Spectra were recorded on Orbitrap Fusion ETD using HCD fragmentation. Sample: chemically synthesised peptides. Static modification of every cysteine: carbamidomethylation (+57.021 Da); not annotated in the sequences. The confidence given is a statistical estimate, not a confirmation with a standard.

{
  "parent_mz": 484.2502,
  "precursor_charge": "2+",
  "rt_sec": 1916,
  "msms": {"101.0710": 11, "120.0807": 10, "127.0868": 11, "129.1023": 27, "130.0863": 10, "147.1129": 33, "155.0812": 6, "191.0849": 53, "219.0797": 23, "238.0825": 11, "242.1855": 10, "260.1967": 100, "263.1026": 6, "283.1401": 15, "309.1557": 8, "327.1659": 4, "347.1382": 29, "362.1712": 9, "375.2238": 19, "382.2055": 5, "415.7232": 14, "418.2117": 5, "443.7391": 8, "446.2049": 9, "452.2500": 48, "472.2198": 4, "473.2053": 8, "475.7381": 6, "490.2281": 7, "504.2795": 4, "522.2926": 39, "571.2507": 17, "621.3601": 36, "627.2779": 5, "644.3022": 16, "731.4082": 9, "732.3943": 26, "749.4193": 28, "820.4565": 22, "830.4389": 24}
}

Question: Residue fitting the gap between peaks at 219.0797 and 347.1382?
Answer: The difference is 128.0585, which corresponds to glutamine (Q), residue mass 128.0586.

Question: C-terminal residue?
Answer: Lysine (K)

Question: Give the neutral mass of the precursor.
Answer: Neutral mass = 2 × (m/z − 1.00728) = 966.486 Da.

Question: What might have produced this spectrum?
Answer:
1. M[Oxidation]AQVFDLK [99%]

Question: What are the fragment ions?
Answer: Q immonium 101.0710, F immonium 120.0807, y1-H2O 129.1023, y1-NH3 130.0863, y1 147.1129, b2-CH4SO 155.0812, a2 191.0849, b2 219.0797, y2-H2O 242.1855, y2 260.1967, internal-FD 263.1026, b3-CH4SO 283.1401, b3 347.1382, internal-VFD 362.1712, y3 375.2238, b4-CH4SO 382.2055, a4 418.2117, b4 446.2049, prec-CH4SO++ 452.2500, prec-NH3++ 475.7381, internal-QVFD 490.2281, y4-H2O 504.2795, y4 522.2926, y5 621.3601, b6-CH4SO 644.3022, y6-H2O 731.4082, y6-NH3 732.3943, y6 749.4193, y7 820.4565

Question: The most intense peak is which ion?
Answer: The peak at m/z 260.1967 belongs to y2, i.e. the last 2 residues (LK), charge 1+.

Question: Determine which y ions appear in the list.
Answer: y1, y2, y3, y4, y5, y6 and y7.

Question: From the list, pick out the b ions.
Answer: b2, b3 and b4.